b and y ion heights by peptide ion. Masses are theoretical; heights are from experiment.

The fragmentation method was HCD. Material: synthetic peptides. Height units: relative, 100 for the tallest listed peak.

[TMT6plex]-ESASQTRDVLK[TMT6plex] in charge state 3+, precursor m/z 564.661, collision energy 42
359.213	38	b_1
376.276	100	y_1
430.282	5	y_5++
446.245	30	b_2
480.806	3	y_6++
489.360	81	y_2
495.264	9	b_7++
517.282	62	b_3
552.778	35	b_8++
588.428	37	y_3
602.312	8	b_9++
604.314	43	b_4
623.869	4	y_9++
658.854	8	b_10++
667.385	20	y_10++
703.455	39	y_4
833.420	7	b_6

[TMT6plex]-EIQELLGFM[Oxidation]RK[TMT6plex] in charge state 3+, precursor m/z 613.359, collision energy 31
266.692	27	y_2++
340.210	5	y_3++
359.213	70	b_1
376.276	52	y_1
413.744	4	y_4++
442.255	3	y_5++
472.297	19	b_2
498.797	6	y_6++
555.339	85	y_7++
600.355	14	b_3
619.860	3	y_8++
683.889	8	y_9++
729.398	63	b_4
731.900	6	b_10++
740.431	19	y_10++
842.482	100	b_5
883.502	4	y_5
955.566	20	b_6
1012.588	19	b_7
1159.656	3	b_8

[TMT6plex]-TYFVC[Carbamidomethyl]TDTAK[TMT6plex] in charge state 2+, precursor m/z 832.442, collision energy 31
331.218	45	b_1
376.276	38	y_1
447.313	15	y_2
494.281	42	b_2
548.361	100	y_3
641.350	57	b_3
663.387	17	y_4
667.337	2	y_9++
740.418	52	b_4
764.435	28	y_5
900.449	18	b_5
924.466	61	y_6
1001.496	8	b_6
1023.534	40	y_7
1116.523	63	b_7
1170.603	31	y_8
1217.571	11	b_8
1288.608	12	b_9
1333.666	33	y_9

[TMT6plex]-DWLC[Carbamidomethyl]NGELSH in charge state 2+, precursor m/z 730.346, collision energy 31
156.077	100	y_1
243.109	64	y_2
345.197	14	b_1
356.193	14	y_3
485.235	2	y_4
531.276	10	b_2
542.257	4	y_5
644.361	23	b_3
656.300	2	y_6
804.391	12	b_4
816.331	3	y_7
918.434	8	b_5
929.415	1	y_8
975.456	10	b_6
1104.498	41	b_7
1115.494	2	y_9
1217.582	22	b_8
1304.614	20	b_9

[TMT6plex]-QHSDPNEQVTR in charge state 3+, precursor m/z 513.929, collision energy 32
175.119	8	y_1
248.147	15	b_2++
276.167	7	y_2
291.664	11	b_3++
349.177	100	b_4++
358.229	10	b_1
375.235	12	y_3
397.703	2	b_5++
422.220	36	y_7++
454.725	7	b_6++
495.288	15	b_2
503.294	11	y_4
519.246	7	b_7++
583.275	5	b_8++
632.336	16	y_5
697.347	39	b_4
746.379	17	y_6
843.432	46	y_7
958.459	4	y_8
1045.491	5	y_9

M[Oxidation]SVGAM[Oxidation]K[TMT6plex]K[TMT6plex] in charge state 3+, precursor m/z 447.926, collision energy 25
235.075	19	b_2
334.143	12	b_3
367.270	6	y_2++
376.276	9	y_1
440.788	12	y_3++
476.307	14	y_4++
504.817	100	y_5++
554.352	39	y_6++
597.868	18	y_7++

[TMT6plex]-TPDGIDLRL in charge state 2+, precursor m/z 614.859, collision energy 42
132.102	1	y_1
288.203	100	y_2
331.218	42	b_1
401.287	90	y_3
516.314	1	y_4
543.298	17	b_3
549.311	2	b_8++
600.319	12	b_4
686.420	16	y_6
713.403	4	b_5
801.446	1	y_7
828.430	20	b_6
898.499	6	y_8
941.514	1	b_7

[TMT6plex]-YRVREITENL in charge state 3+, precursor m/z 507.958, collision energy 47
132.102	100	y_1
246.145	8	y_2
275.171	67	b_2++
324.705	8	b_3++
393.234	42	b_1
402.756	100	b_4++
467.277	79	b_5++
487.269	4	y_8++
523.819	37	b_6++
574.343	33	b_7++
638.864	46	b_8++
648.403	17	b_3
695.886	12	b_9++

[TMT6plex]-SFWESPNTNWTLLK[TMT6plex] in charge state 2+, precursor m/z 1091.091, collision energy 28
317.202	25	b_1
376.276	100	y_1
464.271	50	b_2
489.360	50	y_2
602.444	25	y_3
650.350	25	b_3
703.492	25	y_4
779.393	100	b_4
866.425	75	b_5
1315.757	50	y_9
1402.789	25	y_10